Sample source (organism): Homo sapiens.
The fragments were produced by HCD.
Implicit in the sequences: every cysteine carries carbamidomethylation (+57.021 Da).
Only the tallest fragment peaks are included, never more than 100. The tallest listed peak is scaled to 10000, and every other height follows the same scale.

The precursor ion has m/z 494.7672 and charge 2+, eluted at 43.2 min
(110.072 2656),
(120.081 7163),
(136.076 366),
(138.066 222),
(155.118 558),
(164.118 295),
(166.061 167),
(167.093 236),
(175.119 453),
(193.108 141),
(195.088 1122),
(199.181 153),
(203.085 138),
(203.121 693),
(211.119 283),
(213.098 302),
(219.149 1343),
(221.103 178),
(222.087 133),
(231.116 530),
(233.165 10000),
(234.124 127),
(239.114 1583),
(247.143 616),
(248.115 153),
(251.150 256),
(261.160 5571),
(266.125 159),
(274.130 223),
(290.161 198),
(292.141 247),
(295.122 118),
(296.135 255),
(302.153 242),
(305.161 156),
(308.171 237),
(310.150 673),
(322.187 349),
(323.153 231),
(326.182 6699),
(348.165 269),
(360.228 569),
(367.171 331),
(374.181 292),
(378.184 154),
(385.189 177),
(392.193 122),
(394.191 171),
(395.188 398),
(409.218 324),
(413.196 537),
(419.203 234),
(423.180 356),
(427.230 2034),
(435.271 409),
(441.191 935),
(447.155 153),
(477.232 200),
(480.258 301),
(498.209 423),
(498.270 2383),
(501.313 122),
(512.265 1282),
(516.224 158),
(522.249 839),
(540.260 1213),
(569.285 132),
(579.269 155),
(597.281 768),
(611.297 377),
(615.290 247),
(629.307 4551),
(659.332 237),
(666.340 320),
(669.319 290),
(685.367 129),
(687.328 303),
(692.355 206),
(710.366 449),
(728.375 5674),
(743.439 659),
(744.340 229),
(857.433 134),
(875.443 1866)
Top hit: IFVMATHGL 0.99
PTMs: none | Formula: C46H73N11O11S | Theoretical neutral mass: 987.5212 Da | Matched intensity: 79% | Taxon: Homo sapiens | Order not fixed by the main ion series: H7-G8
What each peak is:
110.07,immonium H
120.08,immonium F
167.09,int(HG-CO)
195.09,int(HG)
203.09,int(MA)
203.12,int(VM-CO)
211.12,int(TH-CO)
219.15,int(FV-CO)
221.10,int(TH-H2O)
231.12,int(VM)
233.17,a2
239.11,int(TH)
247.14,int(FV)
261.16,b2
292.14,int(ATH-H2O)
296.14,int(THG)
302.15,int(VMA)
308.17,y3-H2O
310.15,int(ATH)
326.18,y3
360.23,b3
367.17,int(ATHG)
378.18,int(FVM)
409.22,y4-H2O
427.23,y4
441.19,int(MATH)
480.26,y5-H2O
498.27,y5
611.30,y6-H2O
629.31,y6
710.37,y7-H2O
728.38,y7
857.43,b8
875.44,y8